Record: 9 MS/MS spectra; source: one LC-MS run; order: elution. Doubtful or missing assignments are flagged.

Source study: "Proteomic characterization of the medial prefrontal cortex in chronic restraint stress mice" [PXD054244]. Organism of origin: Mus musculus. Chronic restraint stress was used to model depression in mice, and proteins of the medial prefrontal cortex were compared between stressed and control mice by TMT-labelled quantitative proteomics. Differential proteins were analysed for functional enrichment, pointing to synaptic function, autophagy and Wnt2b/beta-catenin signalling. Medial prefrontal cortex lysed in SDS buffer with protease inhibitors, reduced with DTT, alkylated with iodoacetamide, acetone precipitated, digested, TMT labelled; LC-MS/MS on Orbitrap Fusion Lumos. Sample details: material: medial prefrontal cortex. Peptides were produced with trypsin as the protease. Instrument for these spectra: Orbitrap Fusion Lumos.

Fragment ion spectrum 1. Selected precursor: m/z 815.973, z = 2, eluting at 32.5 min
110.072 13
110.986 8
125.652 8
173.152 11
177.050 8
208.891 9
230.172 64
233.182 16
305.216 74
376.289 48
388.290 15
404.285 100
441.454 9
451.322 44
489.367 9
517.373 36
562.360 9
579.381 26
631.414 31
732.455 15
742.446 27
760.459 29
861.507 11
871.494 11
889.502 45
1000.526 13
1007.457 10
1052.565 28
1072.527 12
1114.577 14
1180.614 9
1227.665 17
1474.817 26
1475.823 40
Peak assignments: 451.322 is y1 +K[+304.2071], 579.381 is y2 +Q, 742.446 is y3 +Y, 871.494 is y4 +E, 1000.526 is y5 +E, 1114.577 is y6 +N, 1227.665 is y7 +L, 404.285 is b1 +[+304.2071]-V, 517.373 is b2 +L, 631.414 is b3 +N, 760.459 is b4 +E, 889.502 is b5 +E, 1052.565 is b6 +Y, 1180.614 is b7 +Q, 562.360 is y2-NH3, 376.289 is a1, 861.507 is a5, 305.216 is tag ion
Assignment: [+304.2071]-VLNEEYQK[+304.2071]
Match confidence: confident
Runners-up: nothing close
Mods: a TMTpro tag on the N-terminus and a TMTpro tag on K8
Share of listed intensity explained: 68%
Cleavages seen: 7 of 7
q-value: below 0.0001
Observed mass: 1629.931 Da

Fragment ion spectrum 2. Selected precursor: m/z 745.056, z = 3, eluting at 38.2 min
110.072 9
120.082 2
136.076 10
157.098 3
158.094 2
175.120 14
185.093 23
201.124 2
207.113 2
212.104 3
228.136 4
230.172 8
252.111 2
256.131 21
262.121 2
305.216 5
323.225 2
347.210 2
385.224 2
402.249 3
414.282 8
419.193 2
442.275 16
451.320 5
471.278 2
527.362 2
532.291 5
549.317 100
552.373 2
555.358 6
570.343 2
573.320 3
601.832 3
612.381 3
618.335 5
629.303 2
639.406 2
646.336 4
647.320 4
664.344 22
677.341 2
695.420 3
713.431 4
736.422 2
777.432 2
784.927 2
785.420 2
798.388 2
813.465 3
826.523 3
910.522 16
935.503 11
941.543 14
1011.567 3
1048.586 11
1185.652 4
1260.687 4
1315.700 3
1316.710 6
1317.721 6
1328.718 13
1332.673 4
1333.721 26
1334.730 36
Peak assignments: 451.320 is y1 +K[+304.2071], 552.373 is y2 +T, 639.406 is y3 +S, 813.465 is y5 +SS, 910.522 is y6 +P, 1011.567 is y7 +T, 185.093 is b2 +[+42.0106]-AA, 256.131 is b3 +A, 419.193 is b4 +Y, 784.927 is y12-H2O 2+, 785.420 is y12-NH3 2+, 629.303 is b6-H2O, 157.098 is a2, 228.136 is a3, 677.341 is PNLNHT internal, 110.072 is H immonium, 136.076 is Y immonium, 305.216 is tag ion
Assignment: [+42.0106]-AAAYLDPNLNHTPSSSTK[+304.2071]
Match confidence: confident
Runners-up: nothing close
Mods: acetylation on the N-terminus and a TMTpro tag on K18
Share of listed intensity explained: 23%
Cleavages seen: 9 of 17
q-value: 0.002
Observed mass: 2232.146 Da

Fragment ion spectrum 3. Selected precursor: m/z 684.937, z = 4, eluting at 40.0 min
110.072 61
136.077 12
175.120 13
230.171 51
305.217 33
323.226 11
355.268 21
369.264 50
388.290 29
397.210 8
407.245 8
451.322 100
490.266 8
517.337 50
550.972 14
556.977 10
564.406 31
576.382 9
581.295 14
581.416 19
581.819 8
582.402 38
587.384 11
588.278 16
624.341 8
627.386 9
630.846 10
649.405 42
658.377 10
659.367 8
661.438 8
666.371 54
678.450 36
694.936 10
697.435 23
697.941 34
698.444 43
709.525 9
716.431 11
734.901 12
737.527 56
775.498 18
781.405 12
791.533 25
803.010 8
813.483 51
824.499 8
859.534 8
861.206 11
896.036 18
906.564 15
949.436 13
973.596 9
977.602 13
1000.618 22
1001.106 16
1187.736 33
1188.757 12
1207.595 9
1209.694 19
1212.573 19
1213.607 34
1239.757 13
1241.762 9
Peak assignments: 451.322 is y1 +K[+304.2071], 564.406 is y2 +I, 678.450 is y3 +N, 791.533 is y4 +L, 906.564 is y5 +D, 977.602 is y6 +A, 1187.736 is y8 +PL, 1000.618 is y13 2+, 737.527 is b1 +[+304.2071]-K[+304.2071], 369.264 is b1 2+, 775.498 is b6 2+, 517.337 is b6 3+, 587.384 is b8 3+ +PL, 973.596 is b10 2+ +AD, 649.405 is b10 3+, 859.534 is y10-NH3 2+, 709.525 is a1, 397.210 is DPLA internal, 624.341 is PLADLN internal, 716.431 is PAK[+304.2071]D internal, 813.483 is PPAK[+304.2071]D internal, 305.217 is tag ion
Assignment: [+304.2071]-K[+304.2071]PPAK[+304.2071]DPLADLNIK[+304.2071]
Match confidence: confident
Runners-up: nothing close
Mods: a TMTpro tag on the N-terminus, a TMTpro tag on K1, a TMTpro tag on K5 and a TMTpro tag on K14
Share of listed intensity explained: 45%
Cleavages seen: 8 of 13
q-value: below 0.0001
Observed mass: 2735.719 Da

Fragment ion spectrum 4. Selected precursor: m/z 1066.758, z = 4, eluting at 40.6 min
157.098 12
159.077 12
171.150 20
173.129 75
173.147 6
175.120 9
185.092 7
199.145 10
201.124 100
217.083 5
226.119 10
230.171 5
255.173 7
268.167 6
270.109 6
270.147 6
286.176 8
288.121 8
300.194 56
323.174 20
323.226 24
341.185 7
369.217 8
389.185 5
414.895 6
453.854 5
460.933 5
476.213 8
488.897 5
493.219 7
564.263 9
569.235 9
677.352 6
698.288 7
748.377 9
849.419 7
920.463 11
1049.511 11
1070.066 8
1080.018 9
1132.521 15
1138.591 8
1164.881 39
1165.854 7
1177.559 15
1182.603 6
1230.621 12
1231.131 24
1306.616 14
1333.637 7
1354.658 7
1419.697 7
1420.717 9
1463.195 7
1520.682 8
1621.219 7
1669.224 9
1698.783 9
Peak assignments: 175.120 is y1 +R, 493.219 is y4 +C[+57.0215]SA, 564.263 is y5 +A, 677.352 is y6 +L, 748.377 is y7 +A, 849.419 is y8 +T, 920.463 is y9 +A, 1049.511 is y10 +E, 1177.559 is y12 +GA, 1306.616 is y13 +E, 1419.697 is y14 +L
Assignment: [+304.2071]-TVVVSAESPPQMDESSC[+57.0215]PSHQTWLEGAEATALAC[+57.0215]SAR
Match confidence: probable
Runners-up: nothing close
Mods: a TMTpro tag on the N-terminus, carbamidomethylation on C17 and carbamidomethylation on C34
Share of listed intensity explained: 14%
Cleavages seen: 11 of 36
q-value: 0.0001
Observed mass: 4263.003 Da

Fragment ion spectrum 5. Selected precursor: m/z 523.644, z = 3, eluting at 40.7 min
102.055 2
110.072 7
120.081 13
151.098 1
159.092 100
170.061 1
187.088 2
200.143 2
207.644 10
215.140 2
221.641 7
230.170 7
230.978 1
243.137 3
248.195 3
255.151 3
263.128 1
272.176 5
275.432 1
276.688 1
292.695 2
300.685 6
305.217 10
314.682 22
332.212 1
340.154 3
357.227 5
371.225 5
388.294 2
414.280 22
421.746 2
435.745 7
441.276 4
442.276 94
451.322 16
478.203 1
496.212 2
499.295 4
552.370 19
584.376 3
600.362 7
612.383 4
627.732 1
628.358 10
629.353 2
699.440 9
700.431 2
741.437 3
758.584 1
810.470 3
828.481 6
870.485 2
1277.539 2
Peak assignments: 451.322 is y1 +K[+304.2071], 552.370 is y2 +T, 276.688 is y2 2+, 699.440 is y3 +F, 828.481 is y4 +E, 442.276 is b1 +[+304.2071]-H, 221.641 is b1 2+, 628.358 is b2 +W, 314.682 is b2 2+, 741.437 is b3 +L, 371.225 is b3 2+, 870.485 is b4 +E, 435.745 is b4 2+, 810.470 is y4-H2O, 414.280 is a1, 600.362 is a2, 215.140 is LE-CO internal, 243.137 is LE internal, 102.055 is E immonium, 110.072 is H immonium, 120.081 is F immonium, 159.092 is W immonium, 305.217 is tag ion
Assignment: [+304.2071]-HWLEFTK[+304.2071]
Match confidence: confident
Runners-up: nothing close
Mods: a TMTpro tag on the N-terminus and a TMTpro tag on K7
Share of listed intensity explained: 81%
Cleavages seen: 6 of 6
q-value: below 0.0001
Observed mass: 1567.910 Da

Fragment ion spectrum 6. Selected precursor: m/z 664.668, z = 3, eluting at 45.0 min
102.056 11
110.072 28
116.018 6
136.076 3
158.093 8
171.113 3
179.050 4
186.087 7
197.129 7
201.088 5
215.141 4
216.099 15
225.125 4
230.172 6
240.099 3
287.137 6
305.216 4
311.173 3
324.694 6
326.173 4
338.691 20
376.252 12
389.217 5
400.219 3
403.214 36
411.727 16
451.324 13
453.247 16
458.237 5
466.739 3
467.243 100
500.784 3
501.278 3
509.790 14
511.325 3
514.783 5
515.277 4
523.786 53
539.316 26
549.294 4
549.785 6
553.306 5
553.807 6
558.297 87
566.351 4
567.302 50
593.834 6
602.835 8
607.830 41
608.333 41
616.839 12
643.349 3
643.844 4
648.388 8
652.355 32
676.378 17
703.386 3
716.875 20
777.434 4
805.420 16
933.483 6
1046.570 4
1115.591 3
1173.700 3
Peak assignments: 376.252 is b1 +[+304.2071]-A, 933.483 is b6, 1046.570 is b7 +L, 158.093 is y1-NH3, 1115.591 is b8-H2O, 102.056 is E immonium, 305.216 is tag ion
Assignment: [+304.2071]-AEDEALLSEDDPIDR
Match confidence: possible
Runners-up: nothing close
Observed mass: 1990.982 Da

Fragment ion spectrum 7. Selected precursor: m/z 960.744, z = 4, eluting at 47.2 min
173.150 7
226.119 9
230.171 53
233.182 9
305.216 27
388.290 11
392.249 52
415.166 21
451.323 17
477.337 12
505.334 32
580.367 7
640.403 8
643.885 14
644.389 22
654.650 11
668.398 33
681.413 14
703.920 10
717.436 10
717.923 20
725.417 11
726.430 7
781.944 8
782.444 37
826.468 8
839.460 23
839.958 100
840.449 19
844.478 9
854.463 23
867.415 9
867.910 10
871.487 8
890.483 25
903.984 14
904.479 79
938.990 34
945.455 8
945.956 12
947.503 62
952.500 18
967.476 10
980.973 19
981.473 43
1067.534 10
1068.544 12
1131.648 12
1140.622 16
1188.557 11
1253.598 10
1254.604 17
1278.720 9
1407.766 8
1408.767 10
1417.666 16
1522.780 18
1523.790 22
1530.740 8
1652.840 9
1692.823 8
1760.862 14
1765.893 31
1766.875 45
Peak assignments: 451.323 is y1 +K[+304.2071], 580.367 is y2 +E, 681.413 is y3 +T, 844.478 is y4 +Y, 1140.622 is y8, 826.468 is y13 2+, 867.415 is b12 2+, 945.455 is b14 2+ +VG, 980.973 is b15 2+ +A, 781.944 is y12-H2O 2+, 782.444 is y12-NH3 2+, 392.249 is a1, 305.216 is tag ion, 867.910 is b12 2+ isotope, 945.956 is b14 2+ isotope, 981.473 is b15 2+ isotope
Assignment: [+304.2071]-DC[+57.0215]FIVYQGHHGDVGAPMADVILPGAAYTEK[+304.2071]
Match confidence: probable
Runners-up: nothing close
Mods: a TMTpro tag on the N-terminus, carbamidomethylation on C2 and a TMTpro tag on K30
Share of listed intensity explained: 23%
Cleavages seen: 9 of 29
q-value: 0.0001
Observed mass: 3838.947 Da

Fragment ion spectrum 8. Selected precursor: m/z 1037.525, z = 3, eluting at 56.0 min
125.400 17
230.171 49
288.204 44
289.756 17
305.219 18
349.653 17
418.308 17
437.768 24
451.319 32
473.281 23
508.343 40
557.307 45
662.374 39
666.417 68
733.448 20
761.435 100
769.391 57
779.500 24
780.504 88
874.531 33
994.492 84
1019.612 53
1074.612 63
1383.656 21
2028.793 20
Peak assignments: 288.204 is y2 +LR, 557.307 is y5 +GPD, 769.391 is y7 +PD, 994.492 is y10 +PGA, 662.374 is b3 +[+304.2071]-DLE, 761.435 is b4 +V, 874.531 is b5 +L, 1074.612 is b7 +AE, 733.448 is a4, 305.219 is tag ion
Assignment: [+304.2071]-DLEVLAEIASSPAGQTDDPGAPDGPDLR
Match confidence: probable
Runners-up: nothing close
Mods: a TMTpro tag on the N-terminus
Share of listed intensity explained: 50%
Cleavages seen: 8 of 27
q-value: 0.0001
Observed mass: 3109.553 Da

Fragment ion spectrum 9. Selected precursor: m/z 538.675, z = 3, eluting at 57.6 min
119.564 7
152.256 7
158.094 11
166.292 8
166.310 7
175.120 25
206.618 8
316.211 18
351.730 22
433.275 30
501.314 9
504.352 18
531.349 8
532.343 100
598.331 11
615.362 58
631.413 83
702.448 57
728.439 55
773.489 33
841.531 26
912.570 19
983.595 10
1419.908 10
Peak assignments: 175.120 is y1 +R, 501.314 is y4 +VNL, 615.362 is y5 +N, 728.439 is y6 +L, 841.531 is y7 +L, 912.570 is y8 +A, 983.595 is y9 +A, 433.275 is b2 +[+304.2071]-AG, 532.343 is b3 +V, 631.413 is b4 +V, 702.448 is b5 +A, 773.489 is b6 +A, 158.094 is y1-NH3, 598.331 is y5-NH3, 504.352 is a3
Assignment: [+304.2071]-AGVVAALLNVNLR
Match confidence: confident
Runners-up: nothing close
Mods: a TMTpro tag on the N-terminus
Share of listed intensity explained: 85%
Cleavages seen: 9 of 12
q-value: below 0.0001
Observed mass: 1613.003 Da